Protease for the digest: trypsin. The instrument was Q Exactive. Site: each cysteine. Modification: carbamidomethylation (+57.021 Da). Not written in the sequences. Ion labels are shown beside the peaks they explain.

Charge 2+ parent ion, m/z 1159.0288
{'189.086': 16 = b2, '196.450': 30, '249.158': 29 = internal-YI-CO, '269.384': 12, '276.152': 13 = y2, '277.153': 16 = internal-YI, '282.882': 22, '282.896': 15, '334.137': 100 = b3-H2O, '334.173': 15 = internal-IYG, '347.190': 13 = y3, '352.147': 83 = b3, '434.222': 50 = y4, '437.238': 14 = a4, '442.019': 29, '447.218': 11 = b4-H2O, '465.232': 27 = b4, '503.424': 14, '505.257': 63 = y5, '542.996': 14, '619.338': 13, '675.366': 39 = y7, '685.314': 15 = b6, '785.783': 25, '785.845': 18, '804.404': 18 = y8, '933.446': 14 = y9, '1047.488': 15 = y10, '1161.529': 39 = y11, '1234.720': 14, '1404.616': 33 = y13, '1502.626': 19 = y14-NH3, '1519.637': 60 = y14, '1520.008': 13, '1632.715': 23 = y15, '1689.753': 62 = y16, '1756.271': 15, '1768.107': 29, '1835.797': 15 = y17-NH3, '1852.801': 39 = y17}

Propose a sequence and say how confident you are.
TSYIYGIDNENNEEGLASAEK, 0.99

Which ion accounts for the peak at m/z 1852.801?
m/z 1852.801 is due to y17, that is, the last 17 residues (YGIDNENNEEGLASAEK), charge 1+.

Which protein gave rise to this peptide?
Hexokinase-2 (hk2, A0A671Y8X4), residues 336 to 356.

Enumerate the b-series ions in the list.
b2, b3, b4 and b6.